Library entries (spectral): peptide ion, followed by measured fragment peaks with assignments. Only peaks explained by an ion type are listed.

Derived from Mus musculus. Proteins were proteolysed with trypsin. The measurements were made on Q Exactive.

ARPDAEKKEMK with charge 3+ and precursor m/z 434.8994
102.055 27 imm. E
129.102 348 y1-18
130.086 74 y1-17
147.113 79 y1
211.118 140 b2-17
213.087 28 internal-PD
228.145 85 b2
260.142 27 y2-18
278.153 166 y2
332.197 31 y5^2+
389.183 138 y3-18
407.193 149 y3
413.165 41 internal-PDAE
428.895 171 prec-18^3+
432.239 39 y7^2+
440.225 999 b4
448.753 74 b8^2+
483.264 43 a5
504.264 358 b9-18^2+
511.261 393 b5
513.272 465 b9^2+
517.280 49 y4-18
535.290 330 y4
578.788 261 b10^2+
612.309 379 a6
640.305 829 b6
645.374 90 y5-18
663.385 179 y5
768.399 639 b7
Estimated confidence: 99%

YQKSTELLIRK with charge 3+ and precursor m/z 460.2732
129.102 92 y1-18
136.076 229 imm. Y
265.194 38 y4^2+
270.192 15 internal-IR
275.103 30 b2-17
286.187 31 y2-17
292.129 71 b2
300.120 20 internal-STE-18
303.214 58 y2
318.130 17 internal-STE
321.737 29 y5^2+
383.277 25 internal-LIR
399.271 32 y3-17
416.298 445 y3
431.214 27 internal-STEL
446.225 52 internal-KSTE
471.786 15 y8-17^2+
480.297 86 y8^2+
512.357 54 y4-17
529.382 828 y4
544.347 252 y9^2+
590.287 20 b5-18
599.367 324 y10-18^2+
599.862 76 y10-17^2+
642.466 602 y5
719.330 88 b6-18
737.343 181 b6
753.498 69 y6-18
771.510 293 y6
850.424 86 b7
872.555 360 y7
941.581 192 y8-18
959.588 999 y8
Estimated confidence: 99%